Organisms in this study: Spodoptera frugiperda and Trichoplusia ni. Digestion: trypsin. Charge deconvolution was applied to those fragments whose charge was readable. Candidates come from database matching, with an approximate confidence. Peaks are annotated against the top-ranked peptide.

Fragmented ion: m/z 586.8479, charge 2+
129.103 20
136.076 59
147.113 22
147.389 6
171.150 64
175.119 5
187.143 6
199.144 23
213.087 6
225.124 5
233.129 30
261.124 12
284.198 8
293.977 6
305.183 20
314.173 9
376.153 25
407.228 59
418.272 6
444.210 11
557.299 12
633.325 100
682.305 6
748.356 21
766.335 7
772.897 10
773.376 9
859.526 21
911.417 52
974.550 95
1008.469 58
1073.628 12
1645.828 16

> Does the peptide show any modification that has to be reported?
The answer is no.

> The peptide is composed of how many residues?
Its length is 11 residues.

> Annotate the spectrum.
y1 +K = 147.113, y3 +SA = 305.183, y4 +I = 418.272, y8 = 859.526, y9 +D = 974.550, y10 +V = 1073.628, b2 +VV = 199.144, b3 +D = 314.173, y1-18 = 129.103, a2 = 171.150, internal-DSQL = 444.210

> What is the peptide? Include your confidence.
VVDSQLLISAK
Match confidence: 99%

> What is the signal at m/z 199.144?
At m/z 199.144 the ion is b2, which denotes the first 2 residues (VV), charge 1+.

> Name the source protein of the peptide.
SFRICE_019123 (LOC118273956, A0A2H1WQ65, Spodoptera frugiperda), residues 316 to 326 (other genes whose proteins hold it: 1).

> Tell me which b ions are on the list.
b2 and b3.